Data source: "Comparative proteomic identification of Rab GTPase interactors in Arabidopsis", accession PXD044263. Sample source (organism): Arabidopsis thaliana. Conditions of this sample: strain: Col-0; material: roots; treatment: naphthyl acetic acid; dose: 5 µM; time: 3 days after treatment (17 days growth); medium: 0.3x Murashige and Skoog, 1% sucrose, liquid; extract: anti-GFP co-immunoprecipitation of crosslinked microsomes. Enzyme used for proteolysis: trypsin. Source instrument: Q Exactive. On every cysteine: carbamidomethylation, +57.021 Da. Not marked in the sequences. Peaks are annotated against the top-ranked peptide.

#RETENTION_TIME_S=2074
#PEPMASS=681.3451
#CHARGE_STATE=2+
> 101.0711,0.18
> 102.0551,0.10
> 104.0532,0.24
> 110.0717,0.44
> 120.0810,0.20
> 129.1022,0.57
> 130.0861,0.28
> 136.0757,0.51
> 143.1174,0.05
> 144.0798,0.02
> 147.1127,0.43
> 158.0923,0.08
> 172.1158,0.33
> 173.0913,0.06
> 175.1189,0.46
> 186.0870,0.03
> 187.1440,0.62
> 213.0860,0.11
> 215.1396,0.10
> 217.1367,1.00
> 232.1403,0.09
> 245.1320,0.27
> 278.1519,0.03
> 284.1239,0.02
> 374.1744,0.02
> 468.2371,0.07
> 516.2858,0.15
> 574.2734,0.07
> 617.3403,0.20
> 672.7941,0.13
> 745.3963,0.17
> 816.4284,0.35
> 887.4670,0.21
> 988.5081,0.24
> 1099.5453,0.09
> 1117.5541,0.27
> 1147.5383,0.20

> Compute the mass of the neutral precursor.
From (m/z − 1.00728) × 2 we get 1360.676 Da.

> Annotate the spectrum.
175.1189 -> y1 +R, 232.1403 -> y2 +G, 516.2858 -> y5 +GVQ, 617.3403 -> y6 +T, 745.3963 -> y7 +Q, 816.4284 -> y8 +A, 887.4670 -> y9 +A, 988.5081 -> y10 +T, 1117.5541 -> y11 +E, 245.1320 -> b2 +MI, 374.1744 -> b3 +E, 158.0923 -> y1-NH3, 1099.5453 -> y11-H2O, 217.1367 -> a2, 173.0913 -> internal TA, 186.0870 -> internal QG, 101.0711 -> Q immonium, 102.0551 -> E immonium, 104.0532 -> M immonium

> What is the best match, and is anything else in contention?
#1 MIETAAQTGVQGR (near certain, 99%)

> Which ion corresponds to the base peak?
The annotation at m/z 217.1367 is a2, which stands for the first 2 residues (MI), charge 1+, minus CO.

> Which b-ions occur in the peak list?
b2 and b3.

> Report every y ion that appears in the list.
y1, y2, y5, y6, y7, y8, y9, y10 and y11.

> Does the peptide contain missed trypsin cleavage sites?
Count: 0.